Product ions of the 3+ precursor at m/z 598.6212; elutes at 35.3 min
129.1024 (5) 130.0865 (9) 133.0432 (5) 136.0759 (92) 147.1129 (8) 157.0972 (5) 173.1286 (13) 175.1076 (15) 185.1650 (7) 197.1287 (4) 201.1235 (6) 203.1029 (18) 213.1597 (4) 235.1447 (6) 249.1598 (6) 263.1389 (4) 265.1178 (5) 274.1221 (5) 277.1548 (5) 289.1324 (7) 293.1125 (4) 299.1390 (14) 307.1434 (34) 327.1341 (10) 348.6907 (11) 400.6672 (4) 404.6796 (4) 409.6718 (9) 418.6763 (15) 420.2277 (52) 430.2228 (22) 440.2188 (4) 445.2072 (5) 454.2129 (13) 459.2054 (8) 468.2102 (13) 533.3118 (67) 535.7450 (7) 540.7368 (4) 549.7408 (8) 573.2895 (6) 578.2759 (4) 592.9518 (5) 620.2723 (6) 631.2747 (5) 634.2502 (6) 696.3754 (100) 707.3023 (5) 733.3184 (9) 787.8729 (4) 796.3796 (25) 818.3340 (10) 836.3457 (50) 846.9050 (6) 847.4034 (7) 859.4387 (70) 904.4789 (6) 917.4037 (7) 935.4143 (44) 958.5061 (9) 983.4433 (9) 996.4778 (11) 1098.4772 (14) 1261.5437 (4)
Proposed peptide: TTC(+57.02)KESEVYYILC(+57.02)K
Reliability: high
Modifications: carbamidomethylation on C3 and carbamidomethylation on C13 | Elemental formula: C78H124N18O26S2 | Monoisotopic mass: 1792.8376 Da | Explained intensity: 86%
Annotation: y1-H2O+ 129.1024, y1-NH3+ 130.0865, imm C(cam) 133.0432, imm Y 136.0759, y1+ 147.1129, a2+ 175.1076, b2+ 203.1029, int. VY-CO 235.1447, int. YI-CO 249.1598, int. VY 263.1389, int. LC(+57.02) 274.1221, int. YI 277.1548, y2-H2O+ 289.1324, int. YY-CO 299.1390, y2+ 307.1434, int. YY 327.1341, y5++ 348.6907, b7-H2O++ 409.6718, b7++ 418.6763, y3+ 420.2277, y6++ 430.2228, int. YYI 440.2188, b8-H2O++ 459.2054, b8++ 468.2102, y4+ 533.3118, b9-H2O++ 540.7368, b9++ 549.7408, b5+ 620.2723, b10++ 631.2747, y5+ 696.3754, b6+ 707.3023, y12-NH3++ 787.8729, y12++ 796.3796, b7-H2O+ 818.3340, b7+ 836.3457, y13++ 846.9050, y13++ isotope 847.4034, y6+ 859.4387, b8-H2O+ 917.4037, b8+ 935.4143, y7+ 958.5061, b9+ 1098.4772, b10+ 1261.5437

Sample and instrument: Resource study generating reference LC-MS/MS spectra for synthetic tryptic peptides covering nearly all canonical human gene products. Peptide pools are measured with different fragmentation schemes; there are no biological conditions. Recorded for this sample: run type: standard. Fragmentation technique: HCD. Sample: chemically synthesised peptides.